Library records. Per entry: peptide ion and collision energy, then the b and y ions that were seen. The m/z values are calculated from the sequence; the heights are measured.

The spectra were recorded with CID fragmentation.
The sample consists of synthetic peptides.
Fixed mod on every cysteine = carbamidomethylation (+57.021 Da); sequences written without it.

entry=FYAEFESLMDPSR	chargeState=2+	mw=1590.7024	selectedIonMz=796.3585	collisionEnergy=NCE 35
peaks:
262.151; 225 y2,
311.139; 1947 b2,
359.204; 10000 y3,
382.176; 1177 b3,
403.197; 60 y7 2+,
474.231; 8662 y4,
511.219; 1831 b4,
541.253; 230 y9 2+,
605.271; 9321 y5,
641.293; 891 y11 2+,
658.287; 2456 b5,
718.355; 3276 y6,
722.824; 652 y12 2+,
787.330; 7275 b6,
805.387; 7080 y7,
874.362; 1306 b7,
934.430; 6792 y8,
987.446; 4963 b8,
1081.498; 7388 y9,
1118.486; 6108 b9,
1210.541; 3289 y10,
1233.513; 6948 b10,
1281.578; 6216 y11,
1330.566; 303 b11,
1417.598; 1068 b12,
1444.641; 100 y12

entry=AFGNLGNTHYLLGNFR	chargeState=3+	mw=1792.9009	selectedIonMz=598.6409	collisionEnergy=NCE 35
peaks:
175.119; 58 y1,
219.113; 635 b2,
247.130; 11 y4 2+,
276.134; 154 b3,
303.672; 55 y5 2+,
322.187; 61 y2,
360.214; 66 y6 2+,
390.177; 189 b4,
436.230; 91 y3,
456.720; 110 b9 2+,
493.252; 858 y4,
503.261; 737 b5,
510.275; 284 y8 2+,
538.251; 318 b10 2+,
560.283; 331 b6,
560.799; 331 y9 2+,
594.793; 8 b11 2+,
606.336; 777 y5,
617.820; 392 y10 2+,
646.331; 5273 y11 2+,
651.336; 472 b12 2+,
674.326; 130 b7,
679.846; 107 b13 2+,
702.873; 1270 y12 2+,
719.420; 408 y6,
736.868; 68 b14 2+,
759.894; 458 y13 2+,
775.373; 248 b8,
788.405; 10000 y14 2+,
810.402; 57 b15 2+,
861.939; 137 y15 2+,
882.483; 109 y7,
912.432; 34 b9,
1019.542; 5 y8,
1188.580; 12 b11,
1291.654; 7 y11

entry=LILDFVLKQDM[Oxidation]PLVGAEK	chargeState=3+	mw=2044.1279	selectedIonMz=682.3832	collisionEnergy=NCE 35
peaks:
227.175; 374 b2,
252.145; 1 y5 2+,
276.155; 19 y2,
308.687; 1 y6 2+,
340.259; 114 b3,
347.193; 19 y3,
357.213; 236 y7 2+,
404.214; 223 y4,
430.731; 113 y8 2+,
455.286; 204 b4,
471.805; 27 b8 2+,
488.244; 77 y9 2+,
503.282; 201 y5,
552.274; 238 y10 2+,
593.348; 308 b10 2+,
602.355; 210 b5,
616.321; 1322 y11 2+,
616.366; 1322 y6,
666.865; 939 b11 2+,
672.863; 1142 y12 2+,
701.423; 423 b6,
713.419; 1418 y7,
715.392; 50 b12 2+,
722.397; 1064 y13 2+,
795.932; 1404 y14 2+,
814.507; 408 b7,
821.468; 276 b14 2+,
849.979; 26 b15 2+,
853.445; 2451 y15 2+,
860.455; 197 y8,
885.497; 75 b16 2+,
909.987; 10000 y16 2+,
942.602; 140 b8,
950.018; 55 b17 2+,
966.529; 243 y17 2+,
975.482; 121 y9,
1070.661; 60 b9,
1103.540; 59 y10,
1185.688; 68 b10,
1231.635; 3 y11,
1332.723; 119 b11,
1344.719; 3 y12

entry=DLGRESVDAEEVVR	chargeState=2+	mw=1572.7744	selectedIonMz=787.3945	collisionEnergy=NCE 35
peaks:
229.118; 164 b2,
274.187; 68 y2,
286.140; 26 b3,
373.256; 718 y3,
379.196; 57 b7 2+,
409.206; 53 y7 2+,
442.241; 135 b4,
458.740; 35 y8 2+,
502.256; 1145 y9 2+,
502.298; 1145 y4,
571.283; 489 b5,
601.270; 164 b11 2+,
631.341; 709 y5,
650.804; 156 b12 2+,
658.315; 118 b6,
673.339; 456 y12 2+,
700.339; 48 b13 2+,
702.378; 5308 y6,
729.881; 10000 y13 2+,
757.384; 1364 b7,
817.405; 838 y7,
872.411; 4006 b8,
916.473; 307 y8,
943.448; 180 b9,
1003.505; 779 y9,
1072.491; 827 b10,
1132.548; 705 y10,
1201.533; 590 b11,
1300.602; 388 b12,
1399.670; 430 b13

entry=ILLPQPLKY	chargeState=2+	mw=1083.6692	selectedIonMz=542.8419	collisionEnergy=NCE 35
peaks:
182.081; 355 y1,
227.175; 4812 b2,
260.660; 2 y4 2+,
310.176; 1009 y2,
324.689; 30 y5 2+,
340.259; 2571 b3,
373.216; 845 y6 2+,
423.260; 35 y3,
429.758; 4067 y7 2+,
437.312; 102 b4,
452.305; 562 b8 2+,
486.300; 101 y8 2+,
520.313; 2239 y4,
565.371; 1674 b5,
648.372; 118 y5,
662.424; 101 b6,
745.424; 10000 y6,
775.508; 1764 b7,
858.508; 5464 y7,
903.603; 998 b8,
971.592; 305 y8

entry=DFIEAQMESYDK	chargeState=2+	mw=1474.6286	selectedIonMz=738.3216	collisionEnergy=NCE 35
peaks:
262.140; 574 y2,
263.103; 2190 b2,
376.187; 2661 b3,
386.663; 8 y6 2+,
425.203; 1371 y3,
450.692; 21 y7 2+,
486.211; 59 y8 2+,
505.229; 2510 b4,
512.235; 5356 y4,
550.732; 144 y9 2+,
576.266; 2357 b5,
607.274; 5361 y10 2+,
641.278; 2710 y5,
680.808; 1379 y11 2+,
704.325; 2046 b6,
772.318; 4033 y6,
835.365; 2362 b7,
900.377; 4934 y7,
964.408; 4153 b8,
971.414; 8438 y8,
1051.440; 1362 b9,
1100.456; 10000 y9,
1213.541; 2917 y10,
1214.503; 1669 b10,
1329.530; 1222 b11

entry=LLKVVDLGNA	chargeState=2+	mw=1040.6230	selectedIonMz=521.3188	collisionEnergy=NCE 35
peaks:
204.098; 713 y2,
227.175; 1707 b2,
261.119; 1512 y3,
355.270; 971 b3,
374.203; 2450 y4,
391.263; 162 b7 2+,
408.235; 46 y8 2+,
419.773; 127 b8 2+,
454.339; 2195 b4,
464.777; 39 y9 2+,
476.795; 4978 b9 2+,
489.230; 8271 y5,
553.407; 10000 b5,
588.299; 1174 y6,
668.434; 3423 b6,
687.367; 2330 y7,
781.518; 4463 b7,
815.462; 4971 y8,
838.540; 1552 b8,
928.546; 220 y9,
952.583; 180 b9